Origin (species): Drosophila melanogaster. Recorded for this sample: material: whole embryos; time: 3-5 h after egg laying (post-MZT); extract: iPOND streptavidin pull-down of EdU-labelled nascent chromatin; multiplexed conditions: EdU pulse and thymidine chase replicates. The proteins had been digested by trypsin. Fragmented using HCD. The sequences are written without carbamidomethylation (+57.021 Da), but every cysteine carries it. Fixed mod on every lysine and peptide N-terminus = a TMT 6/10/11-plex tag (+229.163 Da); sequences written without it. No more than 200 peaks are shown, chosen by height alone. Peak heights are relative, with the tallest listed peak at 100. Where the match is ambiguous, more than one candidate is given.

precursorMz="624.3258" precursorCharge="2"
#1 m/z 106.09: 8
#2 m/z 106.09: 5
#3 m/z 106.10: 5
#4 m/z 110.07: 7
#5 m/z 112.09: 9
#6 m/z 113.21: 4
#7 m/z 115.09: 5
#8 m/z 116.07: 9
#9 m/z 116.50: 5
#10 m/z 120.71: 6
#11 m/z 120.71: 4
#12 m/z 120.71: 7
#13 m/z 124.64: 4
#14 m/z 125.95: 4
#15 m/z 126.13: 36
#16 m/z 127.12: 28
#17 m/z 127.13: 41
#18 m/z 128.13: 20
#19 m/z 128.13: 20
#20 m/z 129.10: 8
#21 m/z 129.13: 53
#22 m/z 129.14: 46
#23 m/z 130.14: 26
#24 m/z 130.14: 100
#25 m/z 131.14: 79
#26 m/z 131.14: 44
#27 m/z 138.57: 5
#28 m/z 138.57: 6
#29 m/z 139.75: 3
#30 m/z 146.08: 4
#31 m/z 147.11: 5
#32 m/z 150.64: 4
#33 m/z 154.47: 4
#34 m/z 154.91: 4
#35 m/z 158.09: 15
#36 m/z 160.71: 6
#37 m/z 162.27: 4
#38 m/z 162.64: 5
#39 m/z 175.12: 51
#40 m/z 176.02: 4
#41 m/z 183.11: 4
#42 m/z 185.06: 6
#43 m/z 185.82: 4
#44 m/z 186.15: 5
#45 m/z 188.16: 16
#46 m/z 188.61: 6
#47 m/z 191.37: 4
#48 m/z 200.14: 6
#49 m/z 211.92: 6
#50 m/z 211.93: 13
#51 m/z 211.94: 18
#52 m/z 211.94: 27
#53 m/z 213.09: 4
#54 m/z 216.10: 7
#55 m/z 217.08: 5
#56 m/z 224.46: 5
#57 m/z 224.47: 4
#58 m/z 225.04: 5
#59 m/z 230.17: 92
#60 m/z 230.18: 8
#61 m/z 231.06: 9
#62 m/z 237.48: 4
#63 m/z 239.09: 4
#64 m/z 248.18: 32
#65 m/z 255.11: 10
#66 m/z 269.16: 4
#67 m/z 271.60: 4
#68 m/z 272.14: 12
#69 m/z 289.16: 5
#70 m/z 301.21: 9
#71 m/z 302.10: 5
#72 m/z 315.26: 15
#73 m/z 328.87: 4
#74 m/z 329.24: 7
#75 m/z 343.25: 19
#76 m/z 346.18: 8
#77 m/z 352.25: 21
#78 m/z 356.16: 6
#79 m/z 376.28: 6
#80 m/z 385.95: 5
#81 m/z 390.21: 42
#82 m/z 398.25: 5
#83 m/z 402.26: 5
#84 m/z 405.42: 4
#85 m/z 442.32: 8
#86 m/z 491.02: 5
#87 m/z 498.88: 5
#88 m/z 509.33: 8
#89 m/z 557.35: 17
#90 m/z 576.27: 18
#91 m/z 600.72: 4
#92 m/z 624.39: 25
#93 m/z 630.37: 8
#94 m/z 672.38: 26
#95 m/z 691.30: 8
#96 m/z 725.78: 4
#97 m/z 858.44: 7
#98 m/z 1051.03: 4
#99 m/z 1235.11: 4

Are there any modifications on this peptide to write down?
No, none.

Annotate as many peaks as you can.
mz,ion
175.12,y1
289.16,y2
390.21,y3
576.27,y5
691.30,y6
343.25,b1
442.32,b2
557.35,b3
672.38,b4
858.44,b6
158.09,y1-NH3
272.14,y2-NH3
315.26,a1
302.10,internal DDA
112.09,imm R-NH3
230.17,whole tag
126.13,reporter ion
127.12,reporter ion
127.13,reporter ion
128.13,reporter ion
128.13,reporter ion
129.13,reporter ion
129.14,reporter ion
130.14,reporter ion
130.14,reporter ion
131.14,reporter ion
131.14,reporter ion

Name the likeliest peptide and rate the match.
{"LVDDADTNR": "99%"}

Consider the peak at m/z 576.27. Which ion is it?
m/z 576.27 corresponds to y5, i.e. the last 5 residues (ADTNR), charge 1+.

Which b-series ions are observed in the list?
b1, b2, b3, b4 and b6.